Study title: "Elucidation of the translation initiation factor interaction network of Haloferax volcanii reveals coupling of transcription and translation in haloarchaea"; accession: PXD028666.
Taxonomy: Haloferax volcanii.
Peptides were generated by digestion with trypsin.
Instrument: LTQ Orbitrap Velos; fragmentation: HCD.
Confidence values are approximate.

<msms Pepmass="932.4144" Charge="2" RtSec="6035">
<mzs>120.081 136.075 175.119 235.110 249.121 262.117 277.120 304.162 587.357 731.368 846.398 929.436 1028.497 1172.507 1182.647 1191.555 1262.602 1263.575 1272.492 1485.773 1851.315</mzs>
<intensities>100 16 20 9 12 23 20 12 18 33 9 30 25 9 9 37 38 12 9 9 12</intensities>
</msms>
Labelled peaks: y(1) = 175.12; y(2) = 304.16; y(6) = 731.37; y(7) = 846.40; b(3) = 262.12; y(8)-64 = 929.44; y(9)-64 = 1028.50; y(11)-64 = 1262.60; int AY = 235.11; int FE = 277.12; F immonium = 120.08; Y immonium = 136.08
Candidates:
1) GGFEFAYVM[Oxidation]DNLAEER 90%
Calculated monoisotopic mass: 1862.8145 Da
Precursor error: -0.1 ppm
Bond coverage: 5 of 15
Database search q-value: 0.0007
Precursor neutral mass: 1862.814 Da
Order taken from the database: G1-F3, E4-M9, N11-E14